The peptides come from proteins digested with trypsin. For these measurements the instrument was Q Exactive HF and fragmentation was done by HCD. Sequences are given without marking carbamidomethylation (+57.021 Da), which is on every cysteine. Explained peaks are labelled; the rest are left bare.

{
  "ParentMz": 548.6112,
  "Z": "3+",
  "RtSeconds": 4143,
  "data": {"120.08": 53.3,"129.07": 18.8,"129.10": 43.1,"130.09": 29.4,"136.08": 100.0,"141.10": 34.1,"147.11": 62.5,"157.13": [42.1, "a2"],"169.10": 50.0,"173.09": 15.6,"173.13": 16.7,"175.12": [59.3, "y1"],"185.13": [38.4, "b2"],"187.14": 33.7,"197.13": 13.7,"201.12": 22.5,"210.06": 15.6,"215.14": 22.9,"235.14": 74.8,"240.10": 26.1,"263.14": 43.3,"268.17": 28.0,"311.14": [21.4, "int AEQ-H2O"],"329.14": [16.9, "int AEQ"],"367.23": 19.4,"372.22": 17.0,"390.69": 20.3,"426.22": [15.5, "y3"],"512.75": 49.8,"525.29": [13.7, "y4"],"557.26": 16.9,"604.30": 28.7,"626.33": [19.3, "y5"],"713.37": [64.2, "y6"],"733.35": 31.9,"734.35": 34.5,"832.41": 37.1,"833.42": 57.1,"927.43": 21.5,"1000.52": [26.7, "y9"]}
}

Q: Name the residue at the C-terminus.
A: Arginine, i.e. R.

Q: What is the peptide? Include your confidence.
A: LAEQAMSSISTVNHR
Certainty: 99%

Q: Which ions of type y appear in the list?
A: y1, y3, y4, y5, y6 and y9.